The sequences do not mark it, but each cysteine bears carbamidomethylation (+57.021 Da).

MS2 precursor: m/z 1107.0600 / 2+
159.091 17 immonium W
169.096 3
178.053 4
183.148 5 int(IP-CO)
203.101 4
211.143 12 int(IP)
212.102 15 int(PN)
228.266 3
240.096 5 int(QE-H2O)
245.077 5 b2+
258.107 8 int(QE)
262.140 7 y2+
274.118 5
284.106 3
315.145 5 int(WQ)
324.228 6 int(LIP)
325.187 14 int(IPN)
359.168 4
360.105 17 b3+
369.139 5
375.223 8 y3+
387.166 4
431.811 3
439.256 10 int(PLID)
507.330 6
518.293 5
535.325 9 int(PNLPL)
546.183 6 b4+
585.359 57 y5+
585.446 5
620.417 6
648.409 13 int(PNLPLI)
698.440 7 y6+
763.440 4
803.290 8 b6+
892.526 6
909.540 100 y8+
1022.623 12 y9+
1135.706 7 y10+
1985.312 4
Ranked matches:
1) DEDWQEQFLIPNLPLIDK, 99%
PTMs: none
Monoisotopic mass: 2212.1052 Da
Bonds covered: 11 of 17
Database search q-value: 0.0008
From protein: Nipsnap homolog 3A (Nipsnap3a, B1AWZ3)
Protein's organism: Mus musculus
Order not shown by the fragments: D1-E2, Q5-E6, Q7-F8, P11-N12, P14-L15, D17-K18

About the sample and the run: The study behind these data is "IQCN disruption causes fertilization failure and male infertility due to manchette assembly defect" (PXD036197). The sample was prepared from Mus musculus. Sample conditions: strain: C57BL/6J; material: testis; time: 8 weeks of age; extract: calmodulin immunoprecipitation eluate. Digestion was done with trypsin. Data acquired on Q Exactive HF. Peaks come from MaxQuant's processed lists, in which most multiply charged fragments are given as 1+.